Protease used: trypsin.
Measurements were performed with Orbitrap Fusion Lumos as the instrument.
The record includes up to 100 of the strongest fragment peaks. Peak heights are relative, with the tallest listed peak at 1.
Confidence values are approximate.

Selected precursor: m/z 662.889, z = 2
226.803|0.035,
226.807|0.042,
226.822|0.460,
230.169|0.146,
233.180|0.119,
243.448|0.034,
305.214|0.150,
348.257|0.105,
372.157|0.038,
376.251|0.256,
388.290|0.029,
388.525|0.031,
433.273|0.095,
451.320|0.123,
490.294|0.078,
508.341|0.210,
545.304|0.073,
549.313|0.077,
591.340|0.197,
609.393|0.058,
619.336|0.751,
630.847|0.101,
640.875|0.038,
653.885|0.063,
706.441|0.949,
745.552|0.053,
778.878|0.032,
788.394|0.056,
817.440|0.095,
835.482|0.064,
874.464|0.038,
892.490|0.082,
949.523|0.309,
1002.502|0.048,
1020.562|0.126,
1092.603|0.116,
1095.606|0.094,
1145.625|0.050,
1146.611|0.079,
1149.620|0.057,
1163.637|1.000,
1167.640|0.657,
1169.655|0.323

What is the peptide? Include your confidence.
(tmtpro)-AGGEPTGK(tmtpro), probability 0.99

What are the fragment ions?
305.21  intact tag
348.26  a1
376.25  b1
433.27  b2
451.32  y1
490.29  b3
508.34  y2
591.34  a4
609.39  y3
619.34  b4
653.89  p-H2O++
706.44  y4
817.44  b6
835.48  y5
874.46  b7
949.52  y7

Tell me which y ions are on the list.
y1, y2, y3, y4, y5 and y7.

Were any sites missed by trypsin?
No site was missed.

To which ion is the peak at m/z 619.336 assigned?
m/z: 619.336 | Ion: b4 | Description: the first 4 residues (AGGE), charge 1+

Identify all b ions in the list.
b1, b2, b3, b4, b6 and b7.